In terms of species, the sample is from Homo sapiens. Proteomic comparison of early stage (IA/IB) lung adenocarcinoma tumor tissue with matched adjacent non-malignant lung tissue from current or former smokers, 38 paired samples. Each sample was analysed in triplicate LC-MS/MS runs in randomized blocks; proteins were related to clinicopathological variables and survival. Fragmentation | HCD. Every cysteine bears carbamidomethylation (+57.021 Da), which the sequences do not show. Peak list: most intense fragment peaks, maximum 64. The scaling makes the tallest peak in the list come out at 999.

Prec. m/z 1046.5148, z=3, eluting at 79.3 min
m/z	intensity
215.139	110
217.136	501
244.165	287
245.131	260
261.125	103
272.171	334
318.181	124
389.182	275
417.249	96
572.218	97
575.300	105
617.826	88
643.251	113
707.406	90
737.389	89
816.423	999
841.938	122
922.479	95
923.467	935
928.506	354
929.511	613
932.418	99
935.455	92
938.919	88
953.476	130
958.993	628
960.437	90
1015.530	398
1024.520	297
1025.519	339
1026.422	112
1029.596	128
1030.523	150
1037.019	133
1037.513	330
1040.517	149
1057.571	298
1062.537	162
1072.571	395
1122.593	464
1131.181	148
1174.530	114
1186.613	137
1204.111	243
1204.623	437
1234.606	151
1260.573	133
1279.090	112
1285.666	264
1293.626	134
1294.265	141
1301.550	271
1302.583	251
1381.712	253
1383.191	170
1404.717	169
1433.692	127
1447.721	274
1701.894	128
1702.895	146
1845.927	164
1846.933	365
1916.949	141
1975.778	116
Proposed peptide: MLEGN[Deamidated]GQYTLLAPTNEAFEKIPSETLNR (prob. 0.80); alternatively MLEGNGQ[Deamidated]YTLLAPTNEAFEKIPSETLNR (prob. 0.10); alternatively other (prob. 0.10)
The doubt is over which residue is modified.
From protein: Transforming growth factor-beta-induced protein ig-h3 (TGFBI, Q15582)
Protein positions: 268-295
Taxon: Homo sapiens
Measured neutral mass: 3136.523 Da
Ions assigned (first sequence):
215.139	110	unassigned
217.136	501	a2
244.165	287	unassigned
245.131	260	b2
261.125	103	unassigned
272.171	334	unassigned
318.181	124	unassigned
389.182	275	unassigned
417.249	96	unassigned
572.218	97	unassigned
575.300	105	unassigned
617.826	88	unassigned
643.251	113	unassigned
707.406	90	unassigned
737.389	89	unassigned
816.423	999	y7
841.938	122	unassigned
922.479	95	unassigned
923.467	935	y16(2+)
928.506	354	unassigned
929.511	613	y8
932.418	99	unassigned
935.455	92	unassigned
938.919	88	unassigned
953.476	130	unassigned
958.993	628	y17(2+)
960.437	90	unassigned
1015.530	398	y18(2+)
1024.520	297	unassigned
1025.519	339	unassigned
1026.422	112	unassigned
1029.596	128	unassigned
1030.523	150	unassigned
1037.019	133	unassigned
1037.513	330	unassigned
1040.517	149	precursor-H2O(3+)
1057.571	298	unassigned
1062.537	162	unassigned
1072.571	395	unassigned
1122.593	464	y20(2+)
1131.181	148	unassigned
1174.530	114	unassigned
1186.613	137	unassigned
1204.111	243	y21(2+)
1204.623	437	y21(2+) M+1
1234.606	151	unassigned
1260.573	133	unassigned
1279.090	112	unassigned
1285.666	264	unassigned
1293.626	134	unassigned
1294.265	141	unassigned
1301.550	271	unassigned
1302.583	251	unassigned
1381.712	253	unassigned
1383.191	170	unassigned
1404.717	169	unassigned
1433.692	127	unassigned
1447.721	274	unassigned
1701.894	128	unassigned
1702.895	146	unassigned
1845.927	164	y16
1846.933	365	unassigned
1916.949	141	y17
1975.778	116	unassigned